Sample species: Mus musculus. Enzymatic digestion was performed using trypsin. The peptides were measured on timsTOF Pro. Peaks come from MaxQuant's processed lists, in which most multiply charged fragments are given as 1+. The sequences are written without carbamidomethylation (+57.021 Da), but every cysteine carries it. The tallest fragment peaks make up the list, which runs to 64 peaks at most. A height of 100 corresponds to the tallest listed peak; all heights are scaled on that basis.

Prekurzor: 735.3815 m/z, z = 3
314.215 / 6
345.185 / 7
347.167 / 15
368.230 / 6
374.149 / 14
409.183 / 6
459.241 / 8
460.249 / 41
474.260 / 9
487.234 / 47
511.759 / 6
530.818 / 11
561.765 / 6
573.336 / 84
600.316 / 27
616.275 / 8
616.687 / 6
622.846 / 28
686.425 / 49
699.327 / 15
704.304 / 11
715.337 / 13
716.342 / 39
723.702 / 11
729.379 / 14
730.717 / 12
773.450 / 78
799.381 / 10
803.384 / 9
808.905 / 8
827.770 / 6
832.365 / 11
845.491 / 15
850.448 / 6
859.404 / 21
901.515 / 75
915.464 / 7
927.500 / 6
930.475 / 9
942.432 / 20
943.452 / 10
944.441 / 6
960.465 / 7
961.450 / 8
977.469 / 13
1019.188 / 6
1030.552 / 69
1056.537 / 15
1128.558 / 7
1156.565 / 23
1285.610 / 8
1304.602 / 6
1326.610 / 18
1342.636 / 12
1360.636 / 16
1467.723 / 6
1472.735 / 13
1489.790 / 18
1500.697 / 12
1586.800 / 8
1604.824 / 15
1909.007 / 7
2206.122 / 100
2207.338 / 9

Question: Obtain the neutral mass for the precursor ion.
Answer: In daltons, 2203.123, from (m/z − 1.00728) × 3.

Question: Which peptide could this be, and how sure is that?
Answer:
1. VCNLIDSGTK(+86.04)EGASILLDGR (high, 90%)

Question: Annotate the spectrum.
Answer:
y5	573.336
y7	773.450
y9	901.515
y10	1030.552
y6	686.425
b4	487.234
y4	460.249
b13++	716.342
y11++	622.846
b5	600.316
b10-H2O	1156.565
b8	859.404
b9-H2O	942.432
y14	1489.790
b12	1360.636
y15	1604.824
y3	347.167
precursor-H2O+++	729.379
b3	374.149
b6	715.337
b14-H2O	1500.697
b12-H2O	1342.636
y15-H2O	1586.800
b11-H2O	1285.610
a4	459.241
y16-H2O++	850.448